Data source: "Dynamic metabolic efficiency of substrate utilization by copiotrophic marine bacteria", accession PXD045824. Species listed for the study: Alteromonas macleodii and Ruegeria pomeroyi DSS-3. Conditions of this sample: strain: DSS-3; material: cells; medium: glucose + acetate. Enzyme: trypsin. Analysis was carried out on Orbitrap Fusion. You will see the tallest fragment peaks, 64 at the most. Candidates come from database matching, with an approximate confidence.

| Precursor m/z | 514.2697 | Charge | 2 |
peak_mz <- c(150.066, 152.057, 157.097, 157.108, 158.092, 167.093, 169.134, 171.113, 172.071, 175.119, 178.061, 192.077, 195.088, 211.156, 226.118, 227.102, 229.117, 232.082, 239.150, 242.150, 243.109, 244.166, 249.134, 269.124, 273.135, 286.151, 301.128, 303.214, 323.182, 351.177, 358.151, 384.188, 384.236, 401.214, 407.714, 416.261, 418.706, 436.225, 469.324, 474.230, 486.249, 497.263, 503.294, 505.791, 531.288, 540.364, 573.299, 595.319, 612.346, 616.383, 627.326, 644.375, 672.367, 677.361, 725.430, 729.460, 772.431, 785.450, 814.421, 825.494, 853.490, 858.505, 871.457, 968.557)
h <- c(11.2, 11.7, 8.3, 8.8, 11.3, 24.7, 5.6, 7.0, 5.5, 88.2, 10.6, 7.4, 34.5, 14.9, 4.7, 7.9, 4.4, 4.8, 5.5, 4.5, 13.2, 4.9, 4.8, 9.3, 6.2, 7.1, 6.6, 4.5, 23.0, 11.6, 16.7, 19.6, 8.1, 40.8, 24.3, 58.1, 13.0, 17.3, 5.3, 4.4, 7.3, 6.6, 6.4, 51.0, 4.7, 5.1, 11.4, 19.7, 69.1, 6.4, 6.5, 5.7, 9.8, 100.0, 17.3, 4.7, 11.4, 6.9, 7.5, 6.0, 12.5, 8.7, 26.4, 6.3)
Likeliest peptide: GVGHYLPER (very high, 99%)
Chemical formula: C46H70N14O13
Theoretical neutral mass: 1026.5247 Da
Precursor mass error: +0.2 ppm
Cleavages seen: 5 of 8
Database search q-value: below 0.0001
Source protein: Beta-ketoacyl-[acyl-carrier-protein] synthase III (fabH, Q5LQJ5)
Residues: 9-17
Peaks accounted for: b2 (157.097) | y1-H2O (157.108) | y1-NH3 (158.092) | y1 (175.119) | y2-H2O (286.151) | a4 (323.182) | b4 (351.177) | internal GHY (358.151) | y3-NH3 (384.188) | y3 (401.214) | y6++ (407.714) | y7++ (436.225) | b6 (627.326) | y5 (677.361) | y6 (814.421)
Likely interfering peptide: RVQIDLQR (2+, m/z 514.30): b3 (384.236) | y3 (416.261) | y4 (531.288) | b5 (612.346) | y5 (644.375) | b6 (725.430) | y6 (772.431) | b7 (853.490)